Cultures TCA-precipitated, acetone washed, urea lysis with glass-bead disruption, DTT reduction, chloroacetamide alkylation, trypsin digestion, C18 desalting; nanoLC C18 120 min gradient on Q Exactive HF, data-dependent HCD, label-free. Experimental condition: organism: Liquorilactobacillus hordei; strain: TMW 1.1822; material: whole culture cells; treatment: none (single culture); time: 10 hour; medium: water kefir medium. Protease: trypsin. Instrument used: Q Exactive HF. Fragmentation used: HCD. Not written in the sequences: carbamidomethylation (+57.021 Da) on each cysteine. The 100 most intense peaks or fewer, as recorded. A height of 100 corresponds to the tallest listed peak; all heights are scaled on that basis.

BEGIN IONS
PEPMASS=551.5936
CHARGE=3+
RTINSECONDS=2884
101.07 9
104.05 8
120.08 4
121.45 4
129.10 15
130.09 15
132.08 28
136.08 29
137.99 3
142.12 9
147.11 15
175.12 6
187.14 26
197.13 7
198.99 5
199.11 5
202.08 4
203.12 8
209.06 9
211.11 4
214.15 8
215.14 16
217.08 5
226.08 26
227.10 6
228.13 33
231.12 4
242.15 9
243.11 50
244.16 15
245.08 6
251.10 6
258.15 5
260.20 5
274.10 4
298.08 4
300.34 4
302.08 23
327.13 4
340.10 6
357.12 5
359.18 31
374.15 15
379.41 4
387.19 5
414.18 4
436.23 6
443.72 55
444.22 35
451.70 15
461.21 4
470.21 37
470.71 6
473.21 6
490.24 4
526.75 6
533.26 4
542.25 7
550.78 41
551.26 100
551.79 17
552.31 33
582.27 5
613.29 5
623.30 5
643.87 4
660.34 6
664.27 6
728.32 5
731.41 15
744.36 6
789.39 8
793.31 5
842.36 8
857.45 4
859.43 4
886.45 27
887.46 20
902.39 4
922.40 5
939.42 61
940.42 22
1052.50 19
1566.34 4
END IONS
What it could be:
1. NQMVQLPNDAHEEK, probability 99%
Modified residues: none | Elemental formula: C68H109N21O25S | Theoretical neutral mass: 1651.7624 Da | Error: -2.1 ppm | Explained intensity: 36% | Protein's organism: Liquorilactobacillus hordei | Neutral mass: 1651.759 Da | Order not shown by the fragments: N1-Q2, H11-E13
What each peak is:
939.42 y8
243.11 b2
470.21 y8++
359.18 int. QMV
226.08 b2-NH3
940.42 y8 iso1
1052.50 y9
130.09 y1-NH3
374.15 b3
129.10 y1-H2O
147.11 y1
101.07 immonium Q
842.36 y7
104.05 immonium M
542.25 y4
470.71 y8++ iso1
526.75 y9++
664.27 int. PNDAHE
473.21 b4
728.32 y6
258.15 y2-H2O
613.29 y5
387.19 y3-H2O
922.40 y8-NH3
357.12 b3-NH3
582.27 y10-NH3++
461.21 y8-H2O++
327.13 int. PND